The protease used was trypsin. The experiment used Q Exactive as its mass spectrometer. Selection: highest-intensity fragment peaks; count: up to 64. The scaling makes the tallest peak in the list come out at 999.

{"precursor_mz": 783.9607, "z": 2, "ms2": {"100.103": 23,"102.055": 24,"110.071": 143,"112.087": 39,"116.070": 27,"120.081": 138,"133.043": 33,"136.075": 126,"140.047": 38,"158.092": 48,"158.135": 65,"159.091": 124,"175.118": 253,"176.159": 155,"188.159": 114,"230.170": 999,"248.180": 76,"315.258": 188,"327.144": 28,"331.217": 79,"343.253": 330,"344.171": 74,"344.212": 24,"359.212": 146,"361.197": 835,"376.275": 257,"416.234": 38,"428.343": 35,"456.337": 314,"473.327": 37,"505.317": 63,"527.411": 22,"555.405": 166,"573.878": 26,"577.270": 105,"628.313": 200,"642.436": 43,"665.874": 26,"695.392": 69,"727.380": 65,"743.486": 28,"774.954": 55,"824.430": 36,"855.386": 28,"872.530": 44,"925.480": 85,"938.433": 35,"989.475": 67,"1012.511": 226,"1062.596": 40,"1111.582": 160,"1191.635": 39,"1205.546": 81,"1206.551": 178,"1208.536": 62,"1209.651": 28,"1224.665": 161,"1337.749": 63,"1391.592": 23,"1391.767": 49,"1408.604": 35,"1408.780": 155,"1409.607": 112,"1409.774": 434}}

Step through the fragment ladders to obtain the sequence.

The neutral mass of the precursor (m/z 783.9607, 2+) is 1565.907 Da.

Reading from the C-terminal end, the y series starts at water plus a proton (19.018):
y1 376.275: +357.257 = K(+229.16)
y2 505.317: +129.042 = E
y3 695.392: +190.075 = W(+3.99)
y4 824.430: +129.038 = E
y5 925.480: +101.050 = T
y6 1012.511: +87.031 = S
y7 1111.582: +99.071 = V
y8 1224.665: +113.083 = L/I
Gap from the last y ion to MH+: 342.25 = L/I with the terminal +229.16

Reading the b ions from the N-terminus, with a proton (1.007) as the start:
b1 343.253: +342.246 = L/I with the terminal +229.16
b2 456.337: +113.084 = L/I
b3 555.405: +99.068 = V
b4 642.436: +87.031 = S
b5 743.486: +101.050 = T
b6 872.530: +129.044 = E
b7 1062.596: +190.066 = W(+3.99)
b8 1191.635: +129.039 = E
Gap between the last b ion and the whole peptide (MH+, less water): 357.27 = K(+229.16)

The peptide matched here is (tmt)-LLVSTEW(kyn)EK(tmt); its mass is calculated as 1565.907 Da. Note that the steps do not separate L from I.

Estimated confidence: strong
Fragment assignments:
m/z 102.055: imm. E
m/z 159.091: imm. W
m/z 230.170: tag ion
m/z 315.258: a1
m/z 343.253: b1
m/z 376.275: y1
m/z 428.343: a2
m/z 456.337: b2
m/z 505.317: y2
m/z 527.411: a3
m/z 555.405: b3
m/z 642.436: b4
m/z 695.392: y3
m/z 743.486: b5
m/z 774.954: p-H2O(2+)
m/z 824.430: y4
m/z 872.530: b6
m/z 925.480: y5
m/z 1012.511: y6
m/z 1062.596: b7
m/z 1111.582: y7
m/z 1191.635: b8
m/z 1224.665: y8